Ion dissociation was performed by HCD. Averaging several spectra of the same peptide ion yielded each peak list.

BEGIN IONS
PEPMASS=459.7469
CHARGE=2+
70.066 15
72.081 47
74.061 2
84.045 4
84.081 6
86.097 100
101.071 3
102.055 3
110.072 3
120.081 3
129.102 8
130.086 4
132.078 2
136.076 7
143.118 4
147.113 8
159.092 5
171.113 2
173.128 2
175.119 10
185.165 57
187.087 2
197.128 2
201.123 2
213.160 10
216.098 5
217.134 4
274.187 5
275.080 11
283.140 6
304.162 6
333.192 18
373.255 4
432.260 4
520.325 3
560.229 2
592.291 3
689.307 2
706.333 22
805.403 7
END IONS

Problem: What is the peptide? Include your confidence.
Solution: LVNC[Carbamidomethyl]VWK, almost certain, 99%

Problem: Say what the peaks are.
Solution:
72.081 immonium V
84.081 immonium K-NH3
86.097 immonium L/I
129.102 y1-H2O
130.086 y1-NH3
147.113 y1
159.092 immonium W
185.165 a2
213.160 b2
275.080 internal-NC[Carbamidomethyl]
333.192 y2
432.260 y3
560.229 internal-NC[Carbamidomethyl]VW
592.291 y4
689.307 y5-NH3
706.333 y5
805.403 y6

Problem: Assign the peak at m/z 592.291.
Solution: The peak at m/z 592.291 is y4: the last 4 residues (CVWK), charge 1+.

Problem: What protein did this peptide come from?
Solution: Bifunctional glutathionylspermidine synthetase/amidase (gss, P0AES0), residues 434 to 440.

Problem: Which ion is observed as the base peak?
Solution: The signal at m/z 86.097 corresponds to immonium L/I, namely the immonium ion of leucine or isoleucine.